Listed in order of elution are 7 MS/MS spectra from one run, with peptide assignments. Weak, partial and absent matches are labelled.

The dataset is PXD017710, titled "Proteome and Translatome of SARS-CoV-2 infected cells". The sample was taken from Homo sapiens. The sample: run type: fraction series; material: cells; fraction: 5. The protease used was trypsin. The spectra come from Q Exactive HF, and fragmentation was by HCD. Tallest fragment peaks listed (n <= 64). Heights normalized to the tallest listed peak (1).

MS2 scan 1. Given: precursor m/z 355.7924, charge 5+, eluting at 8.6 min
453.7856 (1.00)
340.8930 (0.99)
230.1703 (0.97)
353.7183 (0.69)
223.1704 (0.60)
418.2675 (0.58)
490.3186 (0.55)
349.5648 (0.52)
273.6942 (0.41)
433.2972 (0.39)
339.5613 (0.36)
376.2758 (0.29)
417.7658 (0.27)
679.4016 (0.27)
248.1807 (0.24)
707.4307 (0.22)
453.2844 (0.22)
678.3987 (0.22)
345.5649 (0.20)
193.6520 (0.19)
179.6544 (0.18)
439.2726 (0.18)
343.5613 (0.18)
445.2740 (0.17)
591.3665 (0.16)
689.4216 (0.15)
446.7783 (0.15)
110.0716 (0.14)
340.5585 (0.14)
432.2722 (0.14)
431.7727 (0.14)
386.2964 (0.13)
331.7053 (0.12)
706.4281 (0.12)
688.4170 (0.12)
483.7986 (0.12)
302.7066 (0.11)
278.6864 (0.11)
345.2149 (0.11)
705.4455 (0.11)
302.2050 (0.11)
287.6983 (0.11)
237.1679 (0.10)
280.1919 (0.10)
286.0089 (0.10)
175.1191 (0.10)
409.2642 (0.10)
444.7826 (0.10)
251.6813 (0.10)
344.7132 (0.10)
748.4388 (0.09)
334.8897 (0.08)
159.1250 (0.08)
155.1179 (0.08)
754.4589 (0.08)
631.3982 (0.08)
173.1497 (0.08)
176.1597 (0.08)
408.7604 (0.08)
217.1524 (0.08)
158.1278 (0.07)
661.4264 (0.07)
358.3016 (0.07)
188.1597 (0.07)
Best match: no confident match

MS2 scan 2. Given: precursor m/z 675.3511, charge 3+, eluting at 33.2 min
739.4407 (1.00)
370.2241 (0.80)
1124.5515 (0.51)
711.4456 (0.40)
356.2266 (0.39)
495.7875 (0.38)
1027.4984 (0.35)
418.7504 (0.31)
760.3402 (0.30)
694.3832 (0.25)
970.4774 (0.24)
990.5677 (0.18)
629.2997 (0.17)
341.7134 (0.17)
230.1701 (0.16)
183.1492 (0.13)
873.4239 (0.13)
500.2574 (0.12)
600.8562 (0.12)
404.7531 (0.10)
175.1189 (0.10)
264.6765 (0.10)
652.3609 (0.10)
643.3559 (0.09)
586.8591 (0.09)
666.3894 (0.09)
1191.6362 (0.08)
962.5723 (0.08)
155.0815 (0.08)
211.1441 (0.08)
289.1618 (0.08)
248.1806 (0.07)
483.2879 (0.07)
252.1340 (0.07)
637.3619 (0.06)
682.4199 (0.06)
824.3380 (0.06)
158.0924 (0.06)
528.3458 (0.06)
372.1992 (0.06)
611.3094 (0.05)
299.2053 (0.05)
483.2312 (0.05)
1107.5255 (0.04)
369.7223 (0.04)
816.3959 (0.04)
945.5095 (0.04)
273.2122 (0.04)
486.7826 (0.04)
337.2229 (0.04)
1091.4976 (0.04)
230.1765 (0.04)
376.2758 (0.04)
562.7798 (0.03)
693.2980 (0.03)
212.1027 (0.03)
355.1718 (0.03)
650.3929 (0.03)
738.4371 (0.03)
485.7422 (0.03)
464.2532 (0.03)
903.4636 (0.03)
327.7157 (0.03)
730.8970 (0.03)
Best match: [+229.1629]-R[+28.0313]GGPGGPPGPLMEQM[+15.9949]GGR (0.85)
Modifications: a TMT 6/10/11-plex tag on the N-terminus, dimethylation on R1 and oxidation on M15 | Chemical formula: C82[13C]4H143N26[15N]O25S2 | Bond coverage: 11 of 17
Marked peaks: y1 at 175.1189, y3 at 289.1618, y6 at 693.2980, y7 at 824.3380, y10 at 1091.4976, b3 at 528.3458, b3^2+ at 264.6765, b5 at 682.4199, b5^2+ at 341.7134, b6 at 739.4407, b6^2+ at 370.2241, b7^2+ at 418.7504, b9 at 990.5677, b9^2+ at 495.7875, b11^2+ at 600.8562, b13^2+ at 730.8970, y1-NH3 at 158.0924, y4-CH4SO at 372.1992, y5-CH4SO at 500.2574, y6-CH4SO at 629.2997, y7-CH4SO at 760.3402, y8-CH4SO at 873.4239, y9-CH4SO at 970.4774, y10-CH4SO at 1027.4984, y11-CH4SO at 1124.5515, b9-H2O^2+ at 486.7826, a6 at 711.4456, a9 at 962.5723, int GP at 155.0815, int PL-CO at 183.1492, int PL at 211.1441, int GGP at 212.1027, int GPP at 252.1340, tag ion at 230.1701

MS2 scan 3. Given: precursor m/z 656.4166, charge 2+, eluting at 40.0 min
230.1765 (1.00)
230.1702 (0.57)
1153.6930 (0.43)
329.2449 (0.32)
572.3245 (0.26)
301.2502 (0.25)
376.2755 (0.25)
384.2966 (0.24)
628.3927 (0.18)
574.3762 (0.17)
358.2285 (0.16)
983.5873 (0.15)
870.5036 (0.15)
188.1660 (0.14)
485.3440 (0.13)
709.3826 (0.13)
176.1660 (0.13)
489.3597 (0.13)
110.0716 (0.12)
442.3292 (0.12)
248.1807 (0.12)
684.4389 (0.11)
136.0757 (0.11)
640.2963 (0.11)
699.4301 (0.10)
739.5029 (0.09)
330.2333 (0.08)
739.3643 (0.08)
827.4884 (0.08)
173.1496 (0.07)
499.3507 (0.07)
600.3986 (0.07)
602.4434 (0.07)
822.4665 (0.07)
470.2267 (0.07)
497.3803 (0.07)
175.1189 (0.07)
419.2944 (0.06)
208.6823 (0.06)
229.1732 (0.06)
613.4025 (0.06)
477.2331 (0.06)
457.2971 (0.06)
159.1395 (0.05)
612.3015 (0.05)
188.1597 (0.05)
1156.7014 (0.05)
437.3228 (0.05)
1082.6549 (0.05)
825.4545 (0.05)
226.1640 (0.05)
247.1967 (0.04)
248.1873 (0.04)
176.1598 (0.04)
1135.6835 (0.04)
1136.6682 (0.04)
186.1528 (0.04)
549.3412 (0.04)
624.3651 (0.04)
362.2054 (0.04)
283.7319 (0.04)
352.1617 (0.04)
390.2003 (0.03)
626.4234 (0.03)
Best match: [+229.1629]-QVDHLIK[+229.1629] as its M+1 isotope (0.99)
Modifications: a TMT 6/10/11-plex tag on the N-terminus and a TMT 6/10/11-plex tag on K7 | Chemical formula: C54[13C]8H105N13[15N]2O15 | Bond coverage: 6 of 6 | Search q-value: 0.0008
Marked peaks: y1 at 376.2755, y2 at 489.3597, y3 at 602.4434, y4 at 739.5029, b1 at 358.2285, b2 at 457.2971, b3 at 572.3245, b4 at 709.3826, b5 at 822.4665, a1 at 330.2333, immonium H at 110.0716, tag ion at 230.1702

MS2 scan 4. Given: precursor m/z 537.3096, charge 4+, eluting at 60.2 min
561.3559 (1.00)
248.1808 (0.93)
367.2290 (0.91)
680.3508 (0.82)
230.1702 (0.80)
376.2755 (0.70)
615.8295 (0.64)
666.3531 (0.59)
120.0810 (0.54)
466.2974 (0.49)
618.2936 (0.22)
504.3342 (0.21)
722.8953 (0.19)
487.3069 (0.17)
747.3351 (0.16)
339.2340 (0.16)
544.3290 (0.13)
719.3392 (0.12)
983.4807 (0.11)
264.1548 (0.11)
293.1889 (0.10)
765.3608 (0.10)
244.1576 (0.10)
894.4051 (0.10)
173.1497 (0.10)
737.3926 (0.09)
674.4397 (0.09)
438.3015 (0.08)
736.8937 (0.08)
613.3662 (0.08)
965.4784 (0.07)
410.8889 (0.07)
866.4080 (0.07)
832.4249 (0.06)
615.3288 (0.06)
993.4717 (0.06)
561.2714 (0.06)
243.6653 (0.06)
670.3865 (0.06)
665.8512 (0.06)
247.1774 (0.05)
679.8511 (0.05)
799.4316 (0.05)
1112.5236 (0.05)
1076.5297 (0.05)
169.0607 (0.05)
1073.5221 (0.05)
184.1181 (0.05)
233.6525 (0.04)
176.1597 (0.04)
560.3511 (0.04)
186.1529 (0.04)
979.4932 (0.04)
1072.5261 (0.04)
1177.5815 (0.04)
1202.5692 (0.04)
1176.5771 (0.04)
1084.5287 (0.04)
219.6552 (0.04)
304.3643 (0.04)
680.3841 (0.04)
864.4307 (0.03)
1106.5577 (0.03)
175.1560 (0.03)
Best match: [+229.1629]-HVAMEMK[+229.1629]ADINAK[+229.1629] as its M+1 isotope (0.45)
Marked peaks: y1 at 376.2755, y3 at 561.3559, y4 at 674.4397, b1 at 367.2290, b1^2+ at 184.1181, b2 at 466.2974, b2^2+ at 233.6525, y3-NH3 at 544.3290, a1 at 339.2340, a2 at 438.3015, tag ion at 230.1702

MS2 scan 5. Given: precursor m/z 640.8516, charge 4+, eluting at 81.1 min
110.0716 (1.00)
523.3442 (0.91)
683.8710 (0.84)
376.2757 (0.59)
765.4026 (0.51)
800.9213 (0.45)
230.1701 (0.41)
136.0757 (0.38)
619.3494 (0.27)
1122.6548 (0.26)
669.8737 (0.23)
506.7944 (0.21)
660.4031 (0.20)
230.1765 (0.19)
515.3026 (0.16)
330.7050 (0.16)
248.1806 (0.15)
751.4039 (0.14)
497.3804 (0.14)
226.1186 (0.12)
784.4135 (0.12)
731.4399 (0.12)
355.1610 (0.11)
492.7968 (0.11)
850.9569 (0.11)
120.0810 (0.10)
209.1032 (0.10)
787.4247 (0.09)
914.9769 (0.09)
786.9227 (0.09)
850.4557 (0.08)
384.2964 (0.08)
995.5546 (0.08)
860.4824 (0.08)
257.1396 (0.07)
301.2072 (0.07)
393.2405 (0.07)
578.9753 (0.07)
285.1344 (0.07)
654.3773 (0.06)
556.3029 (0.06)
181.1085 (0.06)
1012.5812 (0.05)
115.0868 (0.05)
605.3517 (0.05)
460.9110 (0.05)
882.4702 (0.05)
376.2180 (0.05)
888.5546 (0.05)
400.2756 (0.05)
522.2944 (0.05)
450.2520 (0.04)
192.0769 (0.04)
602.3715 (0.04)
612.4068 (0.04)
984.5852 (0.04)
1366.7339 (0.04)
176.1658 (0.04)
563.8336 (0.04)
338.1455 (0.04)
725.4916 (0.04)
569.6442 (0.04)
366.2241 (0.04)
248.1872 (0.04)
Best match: [+229.1629]-AVDRPMLPQEYAVEAHFK[+229.1629] as its M+1 isotope (0.99)
Modifications: a TMT 6/10/11-plex tag on the N-terminus and a TMT 6/10/11-plex tag on K18 | Chemical formula: C111[13C]8H185N27[15N]2O31S | Bond coverage: 14 of 17 | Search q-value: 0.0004
Marked peaks: y1 at 376.2757, y2 at 523.3442, y3 at 660.4031, y3^2+ at 330.7050, y4 at 731.4399, y4^2+ at 366.2241, y5 at 860.4824, b1 at 301.2072, b2 at 400.2756, b3 at 515.3026, b6^2+ at 450.2520, b7 at 1012.5812, b7^2+ at 506.7944, b9^2+ at 619.3494, b10 at 1366.7339, b10^2+ at 683.8710, b11^2+ at 765.4026, b12^2+ at 800.9213, b13^2+ at 850.4557, b14^2+ at 914.9769, b4-NH3 at 654.3773, b5-NH3^2+ at 376.2180, b6-NH3 at 882.4702, b7-NH3 at 995.5546, a7 at 984.5852, int AH-CO at 181.1085, int AH at 209.1032, int PQ at 226.1186, int HF-CO at 257.1396, int HF at 285.1344, int EAH at 338.1455, int PQE at 355.1610, immonium H at 110.0716, immonium F at 120.0810, immonium Y at 136.0757, tag ion at 230.1701, b13^2+ 13C at 850.9569

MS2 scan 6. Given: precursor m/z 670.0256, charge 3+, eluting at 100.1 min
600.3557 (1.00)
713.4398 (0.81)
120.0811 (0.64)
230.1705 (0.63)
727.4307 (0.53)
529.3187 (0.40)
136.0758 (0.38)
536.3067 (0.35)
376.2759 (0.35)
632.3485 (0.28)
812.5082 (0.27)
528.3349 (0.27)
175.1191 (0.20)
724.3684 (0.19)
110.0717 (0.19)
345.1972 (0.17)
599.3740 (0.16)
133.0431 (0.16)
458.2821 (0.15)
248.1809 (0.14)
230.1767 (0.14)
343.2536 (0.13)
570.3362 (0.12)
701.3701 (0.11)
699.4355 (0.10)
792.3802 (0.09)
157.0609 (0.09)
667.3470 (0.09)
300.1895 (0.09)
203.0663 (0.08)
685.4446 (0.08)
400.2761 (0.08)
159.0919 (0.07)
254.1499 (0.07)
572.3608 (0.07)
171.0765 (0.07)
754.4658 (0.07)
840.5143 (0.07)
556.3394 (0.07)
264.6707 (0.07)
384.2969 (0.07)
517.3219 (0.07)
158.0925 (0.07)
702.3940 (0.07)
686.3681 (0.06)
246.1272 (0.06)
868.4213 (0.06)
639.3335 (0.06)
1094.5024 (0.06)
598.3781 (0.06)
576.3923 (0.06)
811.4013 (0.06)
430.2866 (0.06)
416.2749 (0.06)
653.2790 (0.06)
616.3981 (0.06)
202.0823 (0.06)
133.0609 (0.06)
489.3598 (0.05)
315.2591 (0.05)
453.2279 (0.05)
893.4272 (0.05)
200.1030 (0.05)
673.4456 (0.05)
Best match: [+229.1629]-DIAALVVDNGSGMC[+57.0215]K[+229.1629] (0.99)
Modifications: a TMT 6/10/11-plex tag on the N-terminus, carbamidomethylation on C14 and a TMT 6/10/11-plex tag on K15 | Chemical formula: C79[13C]8H148N20[15N]2O27S2 | Bond coverage: 12 of 14 | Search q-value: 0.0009
Marked peaks: y1 at 376.2759, y2 at 536.3067, y3 at 667.3470, y4 at 724.3684, y5 at 811.4013, y6 at 868.4213, b1 at 345.1972, b2 at 458.2821, b3 at 529.3187, b4 at 600.3557, b5 at 713.4398, b6 at 812.5082, a2 at 430.2866, a4 at 572.3608, a5 at 685.4446, int GSG at 202.0823, immonium C(cam) at 133.0431, tag ion at 230.1705

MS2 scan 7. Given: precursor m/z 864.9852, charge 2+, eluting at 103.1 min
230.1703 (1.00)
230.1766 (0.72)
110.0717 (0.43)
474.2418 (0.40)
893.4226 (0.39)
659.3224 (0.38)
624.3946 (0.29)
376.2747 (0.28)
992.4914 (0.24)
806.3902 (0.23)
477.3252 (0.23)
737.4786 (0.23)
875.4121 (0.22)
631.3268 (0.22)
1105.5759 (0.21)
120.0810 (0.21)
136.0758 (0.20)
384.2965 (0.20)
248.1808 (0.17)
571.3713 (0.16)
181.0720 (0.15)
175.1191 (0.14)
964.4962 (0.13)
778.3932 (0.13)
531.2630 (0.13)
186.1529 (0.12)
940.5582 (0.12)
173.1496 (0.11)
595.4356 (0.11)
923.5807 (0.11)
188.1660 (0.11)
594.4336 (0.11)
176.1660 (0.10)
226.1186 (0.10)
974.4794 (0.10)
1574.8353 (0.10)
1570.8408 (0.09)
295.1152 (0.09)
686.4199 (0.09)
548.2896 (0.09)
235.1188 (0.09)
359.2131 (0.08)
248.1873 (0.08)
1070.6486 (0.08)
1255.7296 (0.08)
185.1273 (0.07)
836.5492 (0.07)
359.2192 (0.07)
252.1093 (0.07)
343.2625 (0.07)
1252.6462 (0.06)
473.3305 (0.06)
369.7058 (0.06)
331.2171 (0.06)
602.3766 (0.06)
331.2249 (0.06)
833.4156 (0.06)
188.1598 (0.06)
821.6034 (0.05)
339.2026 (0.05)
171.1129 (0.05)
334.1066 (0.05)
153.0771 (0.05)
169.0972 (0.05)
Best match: [+229.1629]-Q[+0.9840]DGQFSVLFTK[+229.1629] (0.99)
Modifications: a TMT 6/10/11-plex tag on the N-terminus, deamidation on Q1 and a TMT 6/10/11-plex tag on K11 | Chemical formula: C74[13C]8H127N15[15N]2O23 | Bond coverage: 10 of 10 | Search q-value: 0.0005
Marked peaks: y1 at 376.2747, y2 at 477.3252, y3 at 624.3946, y4 at 737.4786, y5 at 836.5492, y6 at 923.5807, y7 at 1070.6486, y9 at 1255.7296, b1 at 359.2131, b2 at 474.2418, b3 at 531.2630, b4 at 659.3224, b5 at 806.3902, b6 at 893.4226, b7 at 992.4914, b8 at 1105.5759, b9 at 1252.6462, b6-H2O at 875.4121, b7-H2O at 974.4794, a1 at 331.2171, a4 at 631.3268, a5 at 778.3932, a7 at 964.4962, immonium F at 120.0810, tag ion at 230.1703